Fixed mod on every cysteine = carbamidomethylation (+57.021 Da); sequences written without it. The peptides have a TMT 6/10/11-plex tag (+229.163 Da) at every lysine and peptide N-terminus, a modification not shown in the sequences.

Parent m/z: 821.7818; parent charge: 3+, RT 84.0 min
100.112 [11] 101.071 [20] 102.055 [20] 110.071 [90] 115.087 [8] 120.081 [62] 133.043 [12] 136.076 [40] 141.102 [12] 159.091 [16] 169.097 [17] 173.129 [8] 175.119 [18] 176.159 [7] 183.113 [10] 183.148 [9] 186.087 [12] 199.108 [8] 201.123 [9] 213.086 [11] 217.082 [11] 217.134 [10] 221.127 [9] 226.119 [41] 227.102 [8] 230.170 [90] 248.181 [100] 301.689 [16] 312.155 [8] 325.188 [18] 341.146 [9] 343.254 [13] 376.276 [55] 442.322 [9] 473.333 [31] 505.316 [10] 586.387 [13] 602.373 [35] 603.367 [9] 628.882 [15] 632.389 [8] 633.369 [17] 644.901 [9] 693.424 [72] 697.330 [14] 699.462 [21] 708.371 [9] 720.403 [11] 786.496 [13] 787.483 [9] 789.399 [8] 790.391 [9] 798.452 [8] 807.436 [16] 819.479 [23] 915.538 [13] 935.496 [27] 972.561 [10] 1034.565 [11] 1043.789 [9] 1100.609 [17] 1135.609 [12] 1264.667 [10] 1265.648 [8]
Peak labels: 101.071 -> imm(Q), 102.055 -> imm(E), 120.081 -> imm(F), 175.119 -> y1, 230.170 -> tag ion, 343.254 -> b1, 442.322 -> b2, 633.369 -> y5, 699.462 -> b5, 720.403 -> y6, 786.496 -> b6, 807.436 -> y7, 915.538 -> b7, 935.496 -> y8, 972.561 -> b8, 1034.565 -> y9, 1100.609 -> b9, 1135.609 -> y10, 1264.667 -> y11
Peptide matches: {"IVSGISEGQVETVQSSPITFR": "high, 99%"}
PTMs: only the fixed ones | Formula: C105[13C]4H180N27[15N]O36 | Bond coverage: 15 of 20

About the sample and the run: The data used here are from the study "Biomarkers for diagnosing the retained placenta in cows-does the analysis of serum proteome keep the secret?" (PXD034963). The sample analysed here came from Bos taurus. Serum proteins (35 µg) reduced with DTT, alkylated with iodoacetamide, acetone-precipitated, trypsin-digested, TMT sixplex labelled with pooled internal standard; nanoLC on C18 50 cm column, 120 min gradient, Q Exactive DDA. Experimental condition: material: serum; time: 12-24 h after calving; mixed groups: retained placenta and physiologic puerperium samples plus pooled internal standard. Enzyme used for proteolysis: trypsin. Mass spectrometer: Q Exactive.